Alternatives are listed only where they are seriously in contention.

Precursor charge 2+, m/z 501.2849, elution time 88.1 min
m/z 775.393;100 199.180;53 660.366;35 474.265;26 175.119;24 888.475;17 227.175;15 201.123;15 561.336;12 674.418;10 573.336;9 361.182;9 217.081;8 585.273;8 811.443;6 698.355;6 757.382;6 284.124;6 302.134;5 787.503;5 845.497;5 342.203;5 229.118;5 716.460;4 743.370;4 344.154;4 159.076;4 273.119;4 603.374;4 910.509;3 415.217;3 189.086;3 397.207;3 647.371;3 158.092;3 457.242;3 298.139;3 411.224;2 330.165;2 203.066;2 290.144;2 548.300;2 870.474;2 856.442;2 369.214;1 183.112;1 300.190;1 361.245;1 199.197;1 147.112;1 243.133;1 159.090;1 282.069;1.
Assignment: LLDSVIADR
Match probability: 99%
Also possible: none found
Mods: none
Error: -0.1 ppm
Matched intensity: 73%
Bond coverage: 8 of 8
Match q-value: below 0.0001
Protein: Alkyl hydroperoxide reductase subunit F (B9G79_06680, A0A1Z3N739)
Organism: Bdellovibrio bacteriovorus
Neutral mass: 1000.555 Da
Residues whose order the peaks leave open: none
Peak assignments: y1-NH3 = 158.092, y1 = 175.119, a2 = 199.180, internal DS = 203.066, b2 = 227.175, y2-NH3 = 273.119, internal DSV-H2O = 284.124, y2 = 290.144, internal SVI = 300.190, internal DSV = 302.134, b3 = 342.203, y3-NH3 = 344.154, y3 = 361.182, b4-H2O = 411.224, internal LDSV = 415.217, y4-NH3 = 457.242, y4 = 474.265, y5 = 573.336, y6 = 660.366, y7-H2O = 757.382, y7 = 775.393, y8-H2O = 870.474, y8 = 888.475
Probable co-eluting peptide: DLGGSYVLIGHSER, 3+, precursor 501.59. Ions: b2 = 229.118, y5 = 585.273, y6 = 698.355, y7 = 811.443, y8 = 910.509

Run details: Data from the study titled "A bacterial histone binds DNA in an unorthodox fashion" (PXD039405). Experimental condition: organism: Bdellovibrio bacteriovorus; material: cells; extract: whole cell extract; method: Q Exactive, HCD, 120 min gradient. The digesting enzyme was trypsin. Fragmentation was carried out by HCD.